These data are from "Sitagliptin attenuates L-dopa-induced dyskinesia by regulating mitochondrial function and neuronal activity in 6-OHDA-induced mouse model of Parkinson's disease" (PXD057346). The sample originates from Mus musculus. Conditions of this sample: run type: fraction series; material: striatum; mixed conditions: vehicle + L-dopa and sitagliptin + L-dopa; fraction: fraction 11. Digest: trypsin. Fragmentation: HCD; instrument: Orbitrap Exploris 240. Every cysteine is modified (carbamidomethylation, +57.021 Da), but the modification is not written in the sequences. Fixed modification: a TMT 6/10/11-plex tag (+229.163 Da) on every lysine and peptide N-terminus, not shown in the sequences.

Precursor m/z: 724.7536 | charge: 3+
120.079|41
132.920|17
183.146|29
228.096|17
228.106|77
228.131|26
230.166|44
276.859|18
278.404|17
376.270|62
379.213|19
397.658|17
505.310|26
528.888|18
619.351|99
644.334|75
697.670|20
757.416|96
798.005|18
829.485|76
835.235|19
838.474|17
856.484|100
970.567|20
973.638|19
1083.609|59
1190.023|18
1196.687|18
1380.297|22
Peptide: IEGDLVLGGLFPINEK
Match confidence: 99%
Next best: none in contention
Modifications: only the fixed ones
Share of listed intensity explained: 67%
From protein: Metabotropic glutamate receptor 3 (Grm3, Q9QYS2)
Position in protein: 35-50
Taxon: Mus musculus
Neutral mass: 2171.239 Da
Ions assigned: 120.079 (imm. F), 228.131 (internal-IN), 230.166 (tag ion), 376.270 (y1), 505.310 (y2), 619.351 (y3), 644.334 (b4), 757.416 (b5), 829.485 (y5), 838.474 (b6-H2O), 856.484 (b6), 1083.609 (b9), 1196.687 (b10)